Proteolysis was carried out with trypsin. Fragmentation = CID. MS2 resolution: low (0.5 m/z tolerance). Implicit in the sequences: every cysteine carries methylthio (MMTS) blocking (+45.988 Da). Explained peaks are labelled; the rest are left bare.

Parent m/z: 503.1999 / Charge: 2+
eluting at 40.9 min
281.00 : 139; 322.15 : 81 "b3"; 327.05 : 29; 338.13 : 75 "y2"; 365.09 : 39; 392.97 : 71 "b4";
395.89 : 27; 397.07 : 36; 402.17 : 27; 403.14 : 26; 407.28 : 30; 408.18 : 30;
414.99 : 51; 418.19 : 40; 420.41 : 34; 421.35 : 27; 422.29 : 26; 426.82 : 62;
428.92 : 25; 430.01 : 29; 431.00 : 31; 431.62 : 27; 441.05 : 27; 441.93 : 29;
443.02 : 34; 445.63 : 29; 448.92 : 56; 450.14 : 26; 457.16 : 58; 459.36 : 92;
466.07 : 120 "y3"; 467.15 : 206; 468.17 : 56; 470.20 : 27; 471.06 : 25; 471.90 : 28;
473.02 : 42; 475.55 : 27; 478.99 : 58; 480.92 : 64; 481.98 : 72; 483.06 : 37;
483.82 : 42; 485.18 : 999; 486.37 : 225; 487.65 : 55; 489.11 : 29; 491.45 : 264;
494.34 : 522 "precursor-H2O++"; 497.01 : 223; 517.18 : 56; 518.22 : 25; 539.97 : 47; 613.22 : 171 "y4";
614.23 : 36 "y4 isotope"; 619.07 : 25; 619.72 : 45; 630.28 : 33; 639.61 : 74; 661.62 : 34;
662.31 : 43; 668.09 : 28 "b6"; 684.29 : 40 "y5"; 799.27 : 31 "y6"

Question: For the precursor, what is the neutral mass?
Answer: The calculation (m/z − 1.00728) × 2 returns 1004.385 Da.

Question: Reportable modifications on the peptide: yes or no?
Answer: No modifications to list.

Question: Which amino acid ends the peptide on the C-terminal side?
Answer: Arginine, symbol R.

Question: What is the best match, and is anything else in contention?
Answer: CGDAFQYR
Probability: 99%

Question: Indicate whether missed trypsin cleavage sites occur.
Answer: No site was missed.